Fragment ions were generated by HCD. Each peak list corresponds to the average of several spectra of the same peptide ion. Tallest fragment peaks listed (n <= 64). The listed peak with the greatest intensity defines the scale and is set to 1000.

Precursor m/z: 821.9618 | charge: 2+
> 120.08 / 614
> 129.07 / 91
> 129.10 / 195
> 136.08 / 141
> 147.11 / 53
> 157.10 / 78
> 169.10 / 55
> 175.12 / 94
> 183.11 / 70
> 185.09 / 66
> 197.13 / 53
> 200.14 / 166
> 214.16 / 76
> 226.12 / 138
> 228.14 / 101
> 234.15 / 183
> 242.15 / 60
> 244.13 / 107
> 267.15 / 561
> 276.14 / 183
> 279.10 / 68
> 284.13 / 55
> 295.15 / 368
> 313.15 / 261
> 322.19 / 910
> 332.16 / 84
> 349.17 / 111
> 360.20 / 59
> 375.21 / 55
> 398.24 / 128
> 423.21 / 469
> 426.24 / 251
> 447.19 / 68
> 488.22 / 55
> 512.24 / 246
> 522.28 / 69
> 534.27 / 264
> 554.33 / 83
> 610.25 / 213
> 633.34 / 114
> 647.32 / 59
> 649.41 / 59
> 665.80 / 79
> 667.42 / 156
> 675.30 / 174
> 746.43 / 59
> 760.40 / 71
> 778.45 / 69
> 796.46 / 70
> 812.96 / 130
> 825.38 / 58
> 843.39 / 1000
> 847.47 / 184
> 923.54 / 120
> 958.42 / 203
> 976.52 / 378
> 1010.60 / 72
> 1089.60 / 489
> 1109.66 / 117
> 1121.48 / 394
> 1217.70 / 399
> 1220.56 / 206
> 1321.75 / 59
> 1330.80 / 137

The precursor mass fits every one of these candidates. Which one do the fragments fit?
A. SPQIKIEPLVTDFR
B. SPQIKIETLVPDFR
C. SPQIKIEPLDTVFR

Candidate B, SPQIKIETLVPDFR.

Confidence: 0.99
Assignments: y_2 (322.19); immonium F (120.08); y_9 (1089.60); y_10 (1217.70); y_8 (976.52); b_3-H2O (295.15); y_4 (534.27); b_3 (313.15); b_4 (426.24); y_7 (847.47); b_6 (667.42); internal PQ (226.12); precursor-H2O++ (812.96); a_4 (398.24); b_10 (1109.66); y_5 (633.34); y_1 (175.12); b_5 (554.33); a_2 (157.10); internal QI-CO (214.16); b_9 (1010.60); b_7 (796.46); y_13++ (778.45); b_2 (185.09); internal QI (242.15); b_6-H2O (649.41); y_6 (746.43); b_12 (1321.75); internal VP (197.13)